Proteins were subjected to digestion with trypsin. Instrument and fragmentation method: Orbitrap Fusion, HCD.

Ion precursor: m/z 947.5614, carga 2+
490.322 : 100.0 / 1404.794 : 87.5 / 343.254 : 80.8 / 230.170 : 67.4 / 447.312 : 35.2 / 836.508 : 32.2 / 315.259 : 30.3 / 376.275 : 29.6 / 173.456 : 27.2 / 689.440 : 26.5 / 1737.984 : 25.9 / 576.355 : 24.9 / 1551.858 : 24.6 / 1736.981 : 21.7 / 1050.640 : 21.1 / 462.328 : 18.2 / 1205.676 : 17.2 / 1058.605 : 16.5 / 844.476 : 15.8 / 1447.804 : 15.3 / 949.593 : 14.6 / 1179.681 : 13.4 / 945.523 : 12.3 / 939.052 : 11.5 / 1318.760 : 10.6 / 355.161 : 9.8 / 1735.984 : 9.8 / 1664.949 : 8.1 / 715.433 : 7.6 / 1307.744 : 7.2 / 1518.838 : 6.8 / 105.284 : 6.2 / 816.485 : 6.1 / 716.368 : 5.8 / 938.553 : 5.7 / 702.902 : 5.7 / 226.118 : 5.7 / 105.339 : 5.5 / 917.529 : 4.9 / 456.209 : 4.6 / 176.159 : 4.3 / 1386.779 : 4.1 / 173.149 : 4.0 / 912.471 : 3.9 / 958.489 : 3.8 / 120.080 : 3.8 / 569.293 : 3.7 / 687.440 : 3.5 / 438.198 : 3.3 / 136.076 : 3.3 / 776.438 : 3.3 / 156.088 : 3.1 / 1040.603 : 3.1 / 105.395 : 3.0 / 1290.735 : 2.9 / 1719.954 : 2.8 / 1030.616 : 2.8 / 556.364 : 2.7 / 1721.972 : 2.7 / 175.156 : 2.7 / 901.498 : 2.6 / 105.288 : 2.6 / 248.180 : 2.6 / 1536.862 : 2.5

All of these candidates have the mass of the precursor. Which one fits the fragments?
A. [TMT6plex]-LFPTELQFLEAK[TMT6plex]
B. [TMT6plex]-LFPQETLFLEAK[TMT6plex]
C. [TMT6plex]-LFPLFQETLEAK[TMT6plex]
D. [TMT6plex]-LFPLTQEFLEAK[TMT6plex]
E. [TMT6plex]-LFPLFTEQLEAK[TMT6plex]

B fits best.

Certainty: 99%
Peak annotations:
m/z 490.322: b2
m/z 1404.794: y10
m/z 343.254: b1
m/z 230.170: tag ion
m/z 447.312: y2
m/z 836.508: y5
m/z 315.259: a1
m/z 376.275: y1
m/z 689.440: y4
m/z 576.355: y3
m/z 1551.858: y11
m/z 1050.640: y7
m/z 462.328: a2
m/z 1205.676: b8
m/z 1058.605: b7
m/z 844.476: b5
m/z 1447.804: b10
m/z 949.593: y6
m/z 1179.681: y8
m/z 945.523: b6
m/z 939.052: precursor-NH3^2
m/z 1318.760: b9
m/z 355.161: PQE internal
m/z 715.433: b4
m/z 1307.744: y9
m/z 1518.838: b11
m/z 816.485: a5
m/z 938.553: precursor-H2O^2
m/z 702.902: y10^2
m/z 226.118: PQ internal
m/z 917.529: a6
m/z 456.209: PQET internal
m/z 1386.779: y10-H2O
m/z 120.080: immonium F
m/z 569.293: PQETL internal
m/z 687.440: a4
m/z 776.438: y11^2
m/z 1040.603: b7-H2O
m/z 1030.616: a7